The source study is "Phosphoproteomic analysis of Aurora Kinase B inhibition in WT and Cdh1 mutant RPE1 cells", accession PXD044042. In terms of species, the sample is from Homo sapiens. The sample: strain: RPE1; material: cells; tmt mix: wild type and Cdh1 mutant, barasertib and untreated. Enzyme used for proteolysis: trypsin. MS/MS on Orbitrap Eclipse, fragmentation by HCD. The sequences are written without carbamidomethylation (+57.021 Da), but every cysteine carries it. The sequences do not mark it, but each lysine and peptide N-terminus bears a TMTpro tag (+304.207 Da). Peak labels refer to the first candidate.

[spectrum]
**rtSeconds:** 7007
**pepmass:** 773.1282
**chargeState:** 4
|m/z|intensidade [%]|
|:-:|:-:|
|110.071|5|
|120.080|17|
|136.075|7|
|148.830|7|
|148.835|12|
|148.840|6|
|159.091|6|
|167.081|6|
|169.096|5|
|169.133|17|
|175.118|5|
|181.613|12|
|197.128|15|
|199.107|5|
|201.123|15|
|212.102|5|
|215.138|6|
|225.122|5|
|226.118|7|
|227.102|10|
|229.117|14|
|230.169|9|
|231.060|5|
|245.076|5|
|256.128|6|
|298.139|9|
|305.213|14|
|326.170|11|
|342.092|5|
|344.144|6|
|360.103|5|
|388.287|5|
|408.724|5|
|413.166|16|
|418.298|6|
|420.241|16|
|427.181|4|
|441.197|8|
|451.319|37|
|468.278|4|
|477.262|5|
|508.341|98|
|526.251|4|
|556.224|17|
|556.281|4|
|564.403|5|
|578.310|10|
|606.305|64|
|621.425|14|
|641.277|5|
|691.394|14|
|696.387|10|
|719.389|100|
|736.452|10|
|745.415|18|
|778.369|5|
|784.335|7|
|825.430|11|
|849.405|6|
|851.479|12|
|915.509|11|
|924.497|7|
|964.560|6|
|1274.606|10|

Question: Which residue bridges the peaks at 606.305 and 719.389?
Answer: Peak-to-peak difference 113.084; matches leucine or isoleucine (L/I), residue mass 113.084.

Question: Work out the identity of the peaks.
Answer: {"451.319": "y1 +K", "508.341": "y2 +G", "621.425": "y3 +L", "736.452": "y4 +D", "851.479": "y5 +D", "964.560": "y6 +L", "420.241": "b1 +D", "477.262": "b2 +G", "606.305": "b3 +E", "719.389": "b4 +L", "915.509": "b6 +PV", "1274.606": "b9 +EDD", "578.310": "a3", "691.394": "a4", "169.133": "PV-CO internal", "197.128": "PV internal", "201.123": "VE-CO internal", "229.117": "VE internal", "231.060": "DD internal", "245.076": "ED internal", "326.170": "PVE internal", "342.092": "EDD-H2O internal", "344.144": "VED internal", "360.103": "EDD internal", "441.197": "PVED internal", "556.224": "PVEDD internal", "305.213": "whole tag"}

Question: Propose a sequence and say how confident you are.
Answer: DGELPVEDDIDLS(ph)DVELDDLGK 99%